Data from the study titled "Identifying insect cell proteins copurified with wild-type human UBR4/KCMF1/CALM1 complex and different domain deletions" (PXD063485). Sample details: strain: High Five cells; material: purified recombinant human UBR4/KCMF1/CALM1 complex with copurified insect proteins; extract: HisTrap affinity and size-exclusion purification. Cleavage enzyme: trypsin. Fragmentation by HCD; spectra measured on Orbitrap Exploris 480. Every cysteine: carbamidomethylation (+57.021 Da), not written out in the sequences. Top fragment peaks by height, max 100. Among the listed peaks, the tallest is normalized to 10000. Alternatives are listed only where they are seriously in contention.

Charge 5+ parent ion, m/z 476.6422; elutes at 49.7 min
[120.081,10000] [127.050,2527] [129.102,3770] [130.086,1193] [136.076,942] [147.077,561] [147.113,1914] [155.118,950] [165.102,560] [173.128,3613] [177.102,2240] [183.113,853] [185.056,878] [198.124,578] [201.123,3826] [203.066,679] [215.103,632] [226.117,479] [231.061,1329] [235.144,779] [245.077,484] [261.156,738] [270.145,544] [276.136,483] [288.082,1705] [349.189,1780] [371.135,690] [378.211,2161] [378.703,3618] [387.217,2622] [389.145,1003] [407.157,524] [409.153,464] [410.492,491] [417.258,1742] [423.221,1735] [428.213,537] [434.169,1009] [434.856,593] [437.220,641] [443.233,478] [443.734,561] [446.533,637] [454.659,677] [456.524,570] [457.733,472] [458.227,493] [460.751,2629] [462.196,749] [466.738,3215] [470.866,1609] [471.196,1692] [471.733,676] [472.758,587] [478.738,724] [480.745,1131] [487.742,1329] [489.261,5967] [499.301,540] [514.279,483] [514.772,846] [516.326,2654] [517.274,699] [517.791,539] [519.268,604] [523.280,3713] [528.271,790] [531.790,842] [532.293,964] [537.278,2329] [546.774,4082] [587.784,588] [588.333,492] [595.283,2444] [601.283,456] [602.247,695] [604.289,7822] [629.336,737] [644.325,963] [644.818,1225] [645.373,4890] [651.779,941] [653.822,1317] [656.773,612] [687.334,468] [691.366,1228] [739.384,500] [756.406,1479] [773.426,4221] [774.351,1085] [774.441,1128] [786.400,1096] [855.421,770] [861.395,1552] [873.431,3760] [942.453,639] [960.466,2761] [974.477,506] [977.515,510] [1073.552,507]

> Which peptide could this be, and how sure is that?
  LSSGKKEDEVVDDGFQEVRNK - 99%

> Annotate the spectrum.
120.081 = immonium F | 129.102 = y1-H2O | 130.086 = y1-NH3 | 147.113 = y1 | 173.128 = a2 | 183.113 = b2-H2O | 201.123 = b2 | 203.066 = int DD-CO | 215.103 = int VD | 231.061 = int DD | 245.077 = int ED | 261.156 = y2 | 270.145 = b3-H2O | 276.136 = int FQ | 288.082 = int DDG | 378.211 = y6-H2O²⁺ | 378.703 = y6-NH3²⁺ | 387.217 = y6²⁺ | 417.258 = y3 | 423.221 = b8²⁺ | 460.751 = y7²⁺ | 462.196 = int GFQE | 478.738 = b9-H2O²⁺ | 480.745 = y8-NH3²⁺ | 487.742 = b9²⁺ | 489.261 = y8²⁺ | 499.301 = y4-NH3 | 516.326 = y4 | 528.271 = b10-H2O²⁺ | 537.278 = b10²⁺ | 546.774 = y9²⁺ | 595.283 = y10-H2O²⁺ | 604.289 = y10²⁺ | 644.325 = b12²⁺ | 644.818 = y11-H2O²⁺ | 645.373 = y5 | 653.822 = y11²⁺ | 756.406 = y6-NH3 | 773.426 = y6 | 974.477 = b9 | 977.515 = y8 | 1073.552 = b10

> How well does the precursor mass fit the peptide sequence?
Calculated m/z 476.6416 implies an error of +1.4 ppm.

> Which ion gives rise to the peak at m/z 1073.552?
The ion observed at m/z 1073.552 is b10. It represents the first 10 residues (LSSGKKEDEV), charge 1+.